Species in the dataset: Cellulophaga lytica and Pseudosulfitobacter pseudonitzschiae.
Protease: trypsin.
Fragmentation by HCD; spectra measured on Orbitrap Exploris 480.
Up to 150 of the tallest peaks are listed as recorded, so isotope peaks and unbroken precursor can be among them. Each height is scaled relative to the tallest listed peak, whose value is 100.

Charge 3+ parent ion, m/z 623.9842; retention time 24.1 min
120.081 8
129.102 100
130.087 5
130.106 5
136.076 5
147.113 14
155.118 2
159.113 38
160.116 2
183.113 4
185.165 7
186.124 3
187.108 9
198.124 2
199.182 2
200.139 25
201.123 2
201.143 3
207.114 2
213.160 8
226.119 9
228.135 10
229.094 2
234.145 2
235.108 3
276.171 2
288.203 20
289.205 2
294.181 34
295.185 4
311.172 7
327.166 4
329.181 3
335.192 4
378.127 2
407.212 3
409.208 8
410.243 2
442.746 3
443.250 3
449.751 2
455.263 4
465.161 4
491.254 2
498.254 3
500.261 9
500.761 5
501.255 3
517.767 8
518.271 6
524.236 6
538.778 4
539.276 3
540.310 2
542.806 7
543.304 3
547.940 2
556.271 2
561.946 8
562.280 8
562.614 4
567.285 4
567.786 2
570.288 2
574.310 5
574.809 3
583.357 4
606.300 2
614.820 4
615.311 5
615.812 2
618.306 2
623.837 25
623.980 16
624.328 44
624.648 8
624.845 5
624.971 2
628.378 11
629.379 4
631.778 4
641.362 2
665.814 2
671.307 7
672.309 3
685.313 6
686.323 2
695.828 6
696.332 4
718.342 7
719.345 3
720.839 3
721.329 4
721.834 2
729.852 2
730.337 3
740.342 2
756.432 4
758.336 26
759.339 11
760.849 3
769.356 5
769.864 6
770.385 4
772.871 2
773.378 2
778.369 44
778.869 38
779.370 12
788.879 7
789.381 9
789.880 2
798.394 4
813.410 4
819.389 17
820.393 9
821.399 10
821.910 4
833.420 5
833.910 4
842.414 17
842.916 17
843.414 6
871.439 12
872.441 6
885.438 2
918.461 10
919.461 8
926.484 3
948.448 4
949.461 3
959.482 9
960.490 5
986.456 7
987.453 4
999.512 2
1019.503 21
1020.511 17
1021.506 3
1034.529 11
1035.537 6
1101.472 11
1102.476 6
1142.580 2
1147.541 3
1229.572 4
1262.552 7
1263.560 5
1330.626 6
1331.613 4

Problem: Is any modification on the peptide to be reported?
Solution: No.

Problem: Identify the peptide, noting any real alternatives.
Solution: SVKPQTKDDISFDDFK (fairly confident, 90%)

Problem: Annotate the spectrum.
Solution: 129.102 y1-H2O, 778.369 y13++, 778.869 y13++ isotope, 159.113 a2, 294.181 y2, 758.336 y6, 842.916 y14++ isotope, 842.414 y14++, 623.980 prec+++, 147.113 y1, 779.370 y13++ 2nd isotope, 1101.472 y9, 759.339 y6 isotope, 500.261 b9++, 789.381 b14++ isotope, 187.108 b2, 120.081 immonium F, 409.208 y3, 561.946 y14+++, 562.280 y14+++ isotope, 788.879 b14++, 986.456 y8, 671.307 y5, 769.864 y13-H2O++ isotope, 1330.626 y11, 843.414 y14++ 2nd isotope, 685.313 int(PQTKDD), 1102.476 y9 isotope, 524.236 y4, 769.356 y13-H2O++, 500.761 b9++ isotope, 130.106 y1-H2O isotope, 130.087 y1-NH3, 327.166 int(PQT), 455.263 int(KPQT), 833.910 y14-NH3++, 987.453 y8 isotope, 465.161 int(SFDD), 295.185 y2 isotope, 1229.572 y10, 562.614 y14+++ 2nd isotope, 721.329 y12-NH3++, 672.309 y5 isotope, 720.839 y12-H2O++, 442.746 b8++, 686.323 int(PQTKDD) isotope, 160.116 a2 isotope, 540.310 b5, 721.834 y12-NH3++ isotope, 789.880 b14++ 2nd isotope, 378.127 int(FDD), 999.512 b9, 641.362 b6, 276.171 y2-H2O, 570.288 int(PQTKD), 618.306 prec-NH3+++, 491.254 b9-H2O++, 665.814 y11++